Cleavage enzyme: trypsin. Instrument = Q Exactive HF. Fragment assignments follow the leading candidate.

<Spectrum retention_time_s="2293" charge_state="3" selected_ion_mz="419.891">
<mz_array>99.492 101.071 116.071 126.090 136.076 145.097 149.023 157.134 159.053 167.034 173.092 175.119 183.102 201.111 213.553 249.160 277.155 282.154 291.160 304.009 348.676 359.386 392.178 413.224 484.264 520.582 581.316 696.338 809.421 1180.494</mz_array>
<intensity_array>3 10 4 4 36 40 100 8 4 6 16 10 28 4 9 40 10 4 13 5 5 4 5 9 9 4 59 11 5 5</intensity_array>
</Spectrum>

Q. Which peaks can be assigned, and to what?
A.
175.119 → y1
413.224 → y3
484.264 → y4
581.316 → y5
291.160 → y5^2
696.338 → y6
348.676 → y6^2
809.421 → y7
173.092 → b2
282.154 → y5-18^2
145.097 → a2
249.160 → IY-28 internal
277.155 → IY internal
392.178 → YID internal
136.076 → imm. Y

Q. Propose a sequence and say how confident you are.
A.
1. TAIYIDPATHR (0.99)